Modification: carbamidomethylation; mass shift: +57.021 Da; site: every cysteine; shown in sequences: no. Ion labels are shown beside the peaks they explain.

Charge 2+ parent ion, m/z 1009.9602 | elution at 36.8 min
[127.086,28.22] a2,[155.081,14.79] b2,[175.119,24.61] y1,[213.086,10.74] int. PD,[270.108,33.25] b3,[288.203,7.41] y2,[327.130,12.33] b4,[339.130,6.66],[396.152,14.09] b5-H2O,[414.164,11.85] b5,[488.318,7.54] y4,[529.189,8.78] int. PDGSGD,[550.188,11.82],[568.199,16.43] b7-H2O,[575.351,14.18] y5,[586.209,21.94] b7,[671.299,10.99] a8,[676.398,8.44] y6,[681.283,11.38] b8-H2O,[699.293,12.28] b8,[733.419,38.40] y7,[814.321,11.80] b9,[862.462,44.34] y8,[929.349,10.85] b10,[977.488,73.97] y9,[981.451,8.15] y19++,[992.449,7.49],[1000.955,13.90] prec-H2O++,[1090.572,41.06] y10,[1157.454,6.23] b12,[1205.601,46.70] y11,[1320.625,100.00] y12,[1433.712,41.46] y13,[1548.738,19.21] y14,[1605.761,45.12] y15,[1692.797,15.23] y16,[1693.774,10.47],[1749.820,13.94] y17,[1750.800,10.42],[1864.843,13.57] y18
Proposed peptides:
- GPDGSGDIDDIDEGTSSLIR, firm, 99%
Molecular formula: C81H131N23O37
Calculated monoisotopic mass: 2017.9076 Da
Matched intensity: 95%
Bonds covered: 18 of 19
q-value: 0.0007
Measured neutral mass: 2017.906 Da

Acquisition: The proteins were cleaved with trypsin. MS instrument: Q Exactive HF | fragmentation: HCD.